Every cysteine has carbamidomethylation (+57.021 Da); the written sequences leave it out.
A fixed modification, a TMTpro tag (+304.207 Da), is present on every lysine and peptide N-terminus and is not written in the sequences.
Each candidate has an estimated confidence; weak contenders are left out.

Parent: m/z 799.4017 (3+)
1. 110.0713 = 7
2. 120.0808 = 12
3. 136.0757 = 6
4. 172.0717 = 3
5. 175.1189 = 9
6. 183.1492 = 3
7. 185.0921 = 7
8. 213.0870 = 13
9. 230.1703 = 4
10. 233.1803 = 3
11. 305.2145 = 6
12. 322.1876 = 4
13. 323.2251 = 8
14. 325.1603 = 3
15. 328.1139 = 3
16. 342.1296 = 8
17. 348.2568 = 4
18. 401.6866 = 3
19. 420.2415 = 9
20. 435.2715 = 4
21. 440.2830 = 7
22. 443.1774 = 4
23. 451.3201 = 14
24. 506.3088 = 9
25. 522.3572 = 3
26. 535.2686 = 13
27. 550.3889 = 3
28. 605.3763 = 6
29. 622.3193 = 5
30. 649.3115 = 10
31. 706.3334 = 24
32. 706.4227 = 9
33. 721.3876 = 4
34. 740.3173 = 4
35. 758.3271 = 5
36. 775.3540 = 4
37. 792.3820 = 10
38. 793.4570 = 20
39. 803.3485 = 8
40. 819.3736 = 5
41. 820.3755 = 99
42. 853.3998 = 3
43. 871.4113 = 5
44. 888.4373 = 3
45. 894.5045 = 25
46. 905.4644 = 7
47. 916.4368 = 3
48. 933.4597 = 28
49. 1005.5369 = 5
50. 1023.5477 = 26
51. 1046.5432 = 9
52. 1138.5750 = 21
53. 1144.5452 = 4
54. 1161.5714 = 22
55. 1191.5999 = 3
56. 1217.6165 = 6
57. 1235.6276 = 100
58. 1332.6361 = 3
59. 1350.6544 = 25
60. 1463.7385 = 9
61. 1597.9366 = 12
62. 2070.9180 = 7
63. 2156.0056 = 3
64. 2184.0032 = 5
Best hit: DDNGNILDPDETSTVALFR [secure, 99%]
Modified residues: only the fixed ones
Precursor mass error: +0.2 ppm
Explained intensity: 81%
Backbone bonds with an ion: 18 of 18
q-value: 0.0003
Observed mass: 2395.183 Da
Residues the ladder does not order: none
Assigned peaks: 175.1189: y_1 +R, 322.1876: y_2 +F, 435.2715: y_3 +L, 506.3088: y_4 +A, 605.3763: y_5 +V, 706.4227: y_6 +T, 793.4570: y_7 +S, 894.5045: y_8 +T, 1023.5477: y_9 +E, 1138.5750: y_10 +D, 1235.6276: y_11 +P, 1350.6544: y_12 +D, 1463.7385: y_13 +L, 420.2415: b_1 +D, 535.2686: b_2 +D, 649.3115: b_3 +N, 706.3334: b_4 +G, 820.3755: b_5 +N, 933.4597: b_6 +I, 1046.5432: b_7 +L, 1161.5714: b_8 +D, 1005.5369: y_9-H2O, 1217.6165: y_11-H2O, 1332.6361: y_12-H2O, 803.3485: b_5-NH3, 916.4368: b_6-NH3, 1144.5452: b_8-NH3, 792.3820: a_5, 905.4644: a_6, 172.0717: NG internal, 185.0921: DP-CO internal, 213.0870: DP internal, 328.1139: DPD internal, 342.1296: PDE internal, 443.1774: PDET internal, 120.0808: imm F, 305.2145: intact tag

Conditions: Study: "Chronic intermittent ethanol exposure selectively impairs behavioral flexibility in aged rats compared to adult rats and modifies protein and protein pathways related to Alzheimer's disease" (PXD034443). The sample derives from Rattus norvegicus. Protease used: trypsin. MS instrument: Q Exactive HF.